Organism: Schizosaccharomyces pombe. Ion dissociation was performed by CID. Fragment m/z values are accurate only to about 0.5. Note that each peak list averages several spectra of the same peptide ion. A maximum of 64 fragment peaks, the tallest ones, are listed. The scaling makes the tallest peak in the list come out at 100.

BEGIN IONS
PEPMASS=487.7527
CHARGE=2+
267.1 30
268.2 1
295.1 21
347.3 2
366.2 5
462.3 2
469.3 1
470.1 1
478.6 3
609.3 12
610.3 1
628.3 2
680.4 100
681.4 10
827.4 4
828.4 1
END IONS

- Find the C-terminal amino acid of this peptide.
  Lysine, K.

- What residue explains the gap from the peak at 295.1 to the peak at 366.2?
  The difference is 71.1, which corresponds to alanine (A), residue mass 71.0.

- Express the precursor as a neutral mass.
  Computed: 973.491 Da. Method: (m/z − 1.00728) × 2.

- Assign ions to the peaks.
  267.1,a2
295.1,b2
347.3,y3
366.2,b3
462.3,y4
478.6,precursor-H2O²⁺
609.3,y5
628.3,b5
680.4,y6
681.4,y6 iso1
827.4,y7

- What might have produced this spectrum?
  * FFAFDSIK (confidence 0.99)

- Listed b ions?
  b2, b3 and b5.